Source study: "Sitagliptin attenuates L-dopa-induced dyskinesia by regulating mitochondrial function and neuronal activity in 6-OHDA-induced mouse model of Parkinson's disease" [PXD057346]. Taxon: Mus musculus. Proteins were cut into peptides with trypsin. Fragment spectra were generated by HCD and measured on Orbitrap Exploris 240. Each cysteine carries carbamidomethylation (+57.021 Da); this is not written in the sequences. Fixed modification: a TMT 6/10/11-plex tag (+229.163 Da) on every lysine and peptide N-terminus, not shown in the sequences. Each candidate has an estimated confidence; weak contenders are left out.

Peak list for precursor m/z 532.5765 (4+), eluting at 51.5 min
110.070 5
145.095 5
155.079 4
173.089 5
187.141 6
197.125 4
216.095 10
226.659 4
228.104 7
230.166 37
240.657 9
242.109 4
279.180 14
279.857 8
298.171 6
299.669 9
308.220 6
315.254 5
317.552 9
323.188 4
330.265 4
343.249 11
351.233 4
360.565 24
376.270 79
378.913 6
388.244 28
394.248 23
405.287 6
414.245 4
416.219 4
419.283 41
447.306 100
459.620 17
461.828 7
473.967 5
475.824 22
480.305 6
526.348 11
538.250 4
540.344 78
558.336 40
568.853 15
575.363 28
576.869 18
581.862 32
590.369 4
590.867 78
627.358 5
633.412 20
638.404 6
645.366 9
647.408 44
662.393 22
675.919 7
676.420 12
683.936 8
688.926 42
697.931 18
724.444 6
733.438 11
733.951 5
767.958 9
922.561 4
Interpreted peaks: immonium H = 110.070; internal TA-CO = 145.095; internal TA-H2O = 155.079; internal TA = 173.089; internal SQ = 216.095; intact tag = 230.166; b2++ = 240.657; b3+++ = 279.857; a1 = 315.254; b4+++ = 317.552; y4-NH3++ = 323.188; b1 = 343.249; b5+++ = 360.565; y1 = 376.270; b6+++ = 394.248; b3++ = 419.283; y2 = 447.306; b4++ = 475.824; b2 = 480.305; b5++ = 540.344; y3-NH3 = 558.336; y3 = 575.363; b6-H2O++ = 581.862; b6++ = 590.867; b7-H2O++ = 638.404; y4-NH3 = 645.366; b7++ = 647.408; y4 = 662.393; b8-H2O++ = 688.926; b8++ = 697.931; b9-H2O++ = 724.444; b10-H2O++ = 767.958
Proposed peptide: LHKLETLTASQAK
Posterior probability: 0.99
Competing matches: none close
Modified residues: only the fixed ones
Theoretical neutral mass: 2126.3032 Da
Error: -12.3 ppm
Cleavages seen: 12 of 12
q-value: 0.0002
Organism: Mus musculus
Residues the ladder does not order: none